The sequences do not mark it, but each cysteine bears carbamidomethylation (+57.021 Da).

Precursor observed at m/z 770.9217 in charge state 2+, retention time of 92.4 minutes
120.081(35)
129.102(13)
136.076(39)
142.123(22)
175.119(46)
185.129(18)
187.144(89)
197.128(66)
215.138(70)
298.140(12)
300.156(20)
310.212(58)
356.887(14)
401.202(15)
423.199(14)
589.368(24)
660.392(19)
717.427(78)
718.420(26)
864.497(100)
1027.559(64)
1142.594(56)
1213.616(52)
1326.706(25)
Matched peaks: 175.12 -> y1+ +R | 589.37 -> y5+ | 717.43 -> y7+ +GA | 864.50 -> y8+ +F | 1027.56 -> y9+ +Y | 1142.59 -> y10+ +D | 1213.62 -> y11+ +A | 1326.71 -> y12+ +L | 215.14 -> b2+ +IT | 197.13 -> b2-H2O+ | 310.21 -> b3-H2O+ | 187.14 -> a2+ | 185.13 -> internal-LA | 300.16 -> internal-LAD | 401.20 -> internal-TLAD | 120.08 -> F immonium | 136.08 -> Y immonium
Candidate sequences:
* ITLADYFGASLLTR | 99%
Modifications: none | Elemental formula: C71H113N17O21 | Precursor error: -0.5 ppm | Matched intensity: 88% | Cleavages seen: 8 of 13 | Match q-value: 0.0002 | Neutral mass: 1539.829 Da | Order taken from the database: I1-T2, G8-A9, S10-T13

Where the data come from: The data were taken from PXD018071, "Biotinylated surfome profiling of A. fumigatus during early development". The specimen is from Aspergillus fumigatus CEA10. Sample details: strain: CEA10; extract: SDS buffer extract. Enzymatic digestion was performed using trypsin. The measurements were made on Q Exactive HF.